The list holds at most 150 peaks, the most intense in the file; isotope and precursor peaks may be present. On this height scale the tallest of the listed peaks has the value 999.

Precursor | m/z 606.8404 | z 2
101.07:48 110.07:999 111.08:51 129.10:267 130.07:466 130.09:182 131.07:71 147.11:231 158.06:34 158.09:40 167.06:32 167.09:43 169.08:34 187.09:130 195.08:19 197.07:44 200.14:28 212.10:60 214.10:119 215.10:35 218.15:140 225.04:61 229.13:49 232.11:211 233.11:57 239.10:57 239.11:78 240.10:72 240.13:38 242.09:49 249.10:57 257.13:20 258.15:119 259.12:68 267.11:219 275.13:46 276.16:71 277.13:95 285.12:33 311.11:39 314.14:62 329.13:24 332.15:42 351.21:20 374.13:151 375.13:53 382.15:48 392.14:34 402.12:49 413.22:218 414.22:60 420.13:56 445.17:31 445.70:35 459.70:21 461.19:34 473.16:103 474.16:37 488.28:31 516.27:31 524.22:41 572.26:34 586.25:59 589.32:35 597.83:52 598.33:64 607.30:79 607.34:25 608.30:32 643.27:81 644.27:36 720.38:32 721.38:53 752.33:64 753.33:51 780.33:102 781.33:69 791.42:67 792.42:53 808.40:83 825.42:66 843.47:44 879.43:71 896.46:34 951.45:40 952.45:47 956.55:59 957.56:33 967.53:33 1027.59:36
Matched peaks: 147.11 y1 +K, 218.15 y2 +A, 843.47 y8, 956.55 y9 +I, 1027.59 y10 +A, 257.13 b2 +[+57.0215]-QA, 825.42 b7, 413.22 b7++, 896.46 b8 +A, 129.10 y1-H2O, 130.09 y1-NH3, 200.14 y2-H2O, 239.11 b2-H2O, 240.10 b2-NH3, 808.40 b7-NH3, 879.43 b8-NH3, 158.09 a1, 229.13 a2, 597.83 precursor-H2O++, 101.07 imm. Q, 598.33 precursor-H2O++ isotope, 957.56 y9 isotope
Peptide candidates:
1. [+57.0215]-QAISRPDAVAK [favoured, 65%]
Precursor neutral mass: 1211.666 Da

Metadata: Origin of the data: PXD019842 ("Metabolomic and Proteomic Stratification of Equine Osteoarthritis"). Species: Equus caballus. Sample details: material: synovial fluid; extract: native (no depletion). Proteins were proteolysed with trypsin. MS instrument: Q Exactive.